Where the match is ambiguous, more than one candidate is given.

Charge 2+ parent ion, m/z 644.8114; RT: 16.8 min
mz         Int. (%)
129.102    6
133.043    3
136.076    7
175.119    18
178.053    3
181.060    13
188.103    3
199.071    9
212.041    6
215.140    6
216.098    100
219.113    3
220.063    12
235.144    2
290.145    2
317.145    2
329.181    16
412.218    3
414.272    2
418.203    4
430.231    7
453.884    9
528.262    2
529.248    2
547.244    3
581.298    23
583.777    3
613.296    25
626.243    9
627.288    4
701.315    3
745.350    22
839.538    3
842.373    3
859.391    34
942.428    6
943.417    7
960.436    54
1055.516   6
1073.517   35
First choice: SQLTNTPEQDR - confident, 99%
Monoisotopic mass: 1287.6055 Da
Precursor error: +2.1 ppm
Share of listed intensity explained: 71%
Cleavages seen: 8 of 10
Precursor neutral mass: 1287.608 Da
Peak assignments: 175.119 y1+, 290.145 y2+, 418.203 y3+, 547.244 y4+, 745.350 y6+, 859.391 y7+, 960.436 y8+, 1073.517 y9+, 216.098 b2+, 329.181 b3+, 430.231 b4+, 842.373 y7-NH3+, 942.428 y8-H2O+, 943.417 y8-NH3+, 1055.516 y9-H2O+, 528.262 y9-H2O++, 199.071 b2-NH3+, 412.218 b4-H2O+, 188.103 a2+, 215.140 int(LT), 317.145 int(TNT)

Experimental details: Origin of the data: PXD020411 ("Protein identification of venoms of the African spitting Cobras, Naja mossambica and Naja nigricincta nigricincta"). Organisms in this study: Naja mossambica and Naja nigricincta nigricincta. Recorded for this sample: material: venom; extract: unstained SDS-PAGE, in-gel trypsin digestion; method: DDA re-run with precursor exclusion list. Proteins were digested with trypsin.